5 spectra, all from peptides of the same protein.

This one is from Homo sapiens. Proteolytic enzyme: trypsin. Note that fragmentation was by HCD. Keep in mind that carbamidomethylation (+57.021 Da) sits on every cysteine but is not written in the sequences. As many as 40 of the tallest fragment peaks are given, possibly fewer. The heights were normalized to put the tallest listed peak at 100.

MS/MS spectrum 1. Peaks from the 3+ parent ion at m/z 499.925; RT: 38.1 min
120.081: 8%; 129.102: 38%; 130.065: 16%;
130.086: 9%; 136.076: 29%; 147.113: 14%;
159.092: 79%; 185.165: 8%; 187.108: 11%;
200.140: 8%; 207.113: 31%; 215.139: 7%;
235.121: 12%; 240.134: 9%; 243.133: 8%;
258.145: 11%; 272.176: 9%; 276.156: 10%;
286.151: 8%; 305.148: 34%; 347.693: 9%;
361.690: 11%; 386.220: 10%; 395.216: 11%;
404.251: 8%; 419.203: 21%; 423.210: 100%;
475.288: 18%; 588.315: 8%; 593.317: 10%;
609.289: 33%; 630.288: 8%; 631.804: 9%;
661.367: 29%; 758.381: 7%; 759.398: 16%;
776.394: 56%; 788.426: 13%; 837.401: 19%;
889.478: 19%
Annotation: y1 (147.113), y2 (276.156), y3 (404.251), y4 (475.288), y5 (661.367), y6 (776.394), y7 (889.478), b2 (286.151), b3 (423.210), b4 (609.289), b4^2 (305.148), b5^2 (361.690), b6 (837.401), b6^2 (419.203), y1-18 (129.102), y1-17 (130.086), y2-18 (258.145), y6-18 (758.381), a3 (395.216), AK internal (200.140), WAK internal (386.220), imm. W (159.092)
Assignment: REHWLDWAKEK (99%)

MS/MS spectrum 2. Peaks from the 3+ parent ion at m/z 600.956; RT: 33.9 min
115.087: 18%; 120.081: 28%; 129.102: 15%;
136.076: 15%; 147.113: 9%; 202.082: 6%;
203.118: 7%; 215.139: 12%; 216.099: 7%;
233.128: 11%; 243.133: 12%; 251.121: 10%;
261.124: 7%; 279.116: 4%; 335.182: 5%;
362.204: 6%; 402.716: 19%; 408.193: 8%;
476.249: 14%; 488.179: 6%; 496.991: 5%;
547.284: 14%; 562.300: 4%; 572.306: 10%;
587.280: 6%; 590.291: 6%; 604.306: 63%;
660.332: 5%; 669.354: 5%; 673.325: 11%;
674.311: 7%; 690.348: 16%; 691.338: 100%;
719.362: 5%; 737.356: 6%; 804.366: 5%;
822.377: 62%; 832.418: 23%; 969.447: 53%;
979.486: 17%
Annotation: y1 (147.113), y3 (362.204), y4 (476.249), y5 (547.284), y6 (604.306), y7 (691.338), y8 (822.377), y9 (969.447), b2 (243.133), b5 (572.306), b6 (669.354), b6^2 (335.182), b7 (832.418), b8 (979.486), y1-18 (129.102), y6-17 (587.280), y7-18 (673.325), y7-17 (674.311), y8-18 (804.366), a2 (215.139), SN internal (202.082), SQ internal (216.099), PY-28 internal (233.128), FM-28 internal (251.121), PY internal (261.124), FM internal (279.116), PYF internal (408.193), imm. F (120.081), imm. Y (136.076)
Assignment: LEKSNPYFMSGANSQK (99%)

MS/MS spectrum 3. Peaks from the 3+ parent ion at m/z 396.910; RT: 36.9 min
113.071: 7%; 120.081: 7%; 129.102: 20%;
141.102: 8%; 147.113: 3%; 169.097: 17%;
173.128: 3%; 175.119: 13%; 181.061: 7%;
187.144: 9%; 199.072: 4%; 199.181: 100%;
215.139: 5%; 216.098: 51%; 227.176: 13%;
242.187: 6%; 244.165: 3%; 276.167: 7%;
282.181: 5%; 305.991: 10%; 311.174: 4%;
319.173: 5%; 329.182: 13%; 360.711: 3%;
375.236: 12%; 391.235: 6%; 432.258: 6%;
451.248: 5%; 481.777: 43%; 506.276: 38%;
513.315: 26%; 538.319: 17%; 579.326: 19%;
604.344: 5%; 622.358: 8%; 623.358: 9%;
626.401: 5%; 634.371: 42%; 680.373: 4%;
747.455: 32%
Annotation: y1 (175.119), y2 (276.167), y3 (375.236), y4 (506.276), y5 (634.371), y6 (747.455), y8^2 (481.777), y9^2 (538.319), b2 (227.176), a2 (199.181), precursor-17^3 (391.235), SQ internal (216.098), IK internal (242.187), ISQ-18 internal (311.174), ISQ internal (329.182)
Assignment: LISQIKMVTR (99%)

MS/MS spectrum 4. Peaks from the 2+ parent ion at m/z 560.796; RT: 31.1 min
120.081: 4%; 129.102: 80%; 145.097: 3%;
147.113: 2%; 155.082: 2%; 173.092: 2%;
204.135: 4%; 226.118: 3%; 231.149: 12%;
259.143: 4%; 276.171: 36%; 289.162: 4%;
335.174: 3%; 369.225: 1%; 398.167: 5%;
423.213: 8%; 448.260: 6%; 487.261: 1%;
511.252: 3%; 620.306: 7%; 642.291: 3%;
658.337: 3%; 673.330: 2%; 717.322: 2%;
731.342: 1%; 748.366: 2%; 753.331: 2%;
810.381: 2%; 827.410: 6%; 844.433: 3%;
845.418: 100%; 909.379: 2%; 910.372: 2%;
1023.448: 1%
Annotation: y1 (147.113), y2 (204.135), y3 (335.174), y4 (448.260), y6 (620.306), y7 (748.366), y8 (845.418), y8^2 (423.213), y9^2 (487.261), b2 (276.171), b6 (673.330), y1-18 (129.102), y7-17 (731.342), b2-17 (259.143), PQ internal (226.118), PQGN(+0.98) internal (398.167), PQGN(+0.98)I internal (511.252), PQGN(+0.98)IM internal (642.291), imm. F (120.081)
Assignment: FKPQGN(+0.98)IMGK (99%)

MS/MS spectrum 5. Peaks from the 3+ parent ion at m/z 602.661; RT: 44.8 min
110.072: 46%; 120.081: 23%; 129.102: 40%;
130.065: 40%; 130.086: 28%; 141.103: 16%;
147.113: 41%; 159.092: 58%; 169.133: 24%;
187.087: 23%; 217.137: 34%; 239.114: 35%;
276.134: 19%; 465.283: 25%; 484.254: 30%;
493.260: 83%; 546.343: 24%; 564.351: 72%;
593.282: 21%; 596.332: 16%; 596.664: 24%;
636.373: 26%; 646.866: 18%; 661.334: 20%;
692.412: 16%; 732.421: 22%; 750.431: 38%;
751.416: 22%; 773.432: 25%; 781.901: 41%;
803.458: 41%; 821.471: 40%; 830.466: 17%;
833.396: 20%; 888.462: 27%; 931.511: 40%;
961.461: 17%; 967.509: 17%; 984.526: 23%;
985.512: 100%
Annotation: y1 (147.113), y5 (636.373), y6 (773.432), y7 (888.462), y8 (985.512), y8^2 (493.260), b2 (239.114), b4 (465.283), b5 (564.351), b6 (750.431), b7 (821.471), y1-18 (129.102), y1-17 (130.086), b5-18 (546.343), b6-18 (732.421), b7-18 (803.458), precursor-18^3 (596.664), imm. H (110.072), imm. W (159.092)
Assignment: HTLLVWAPN(+0.98)HYQVVK (99%)

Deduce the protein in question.
Solute carrier family 15 member 1 (SLC15A1, P46059).

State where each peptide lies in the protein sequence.
FKPQGNIMGK (226-235), REHWLDWAKEK (258-268), LISQIKMVTR (273-282), HTLLVWAPNHYQVVK (460-474), LEKSNPYFMSGANSQK (691-706).

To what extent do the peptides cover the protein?
Residue count: 62 covered of 708 total (9%).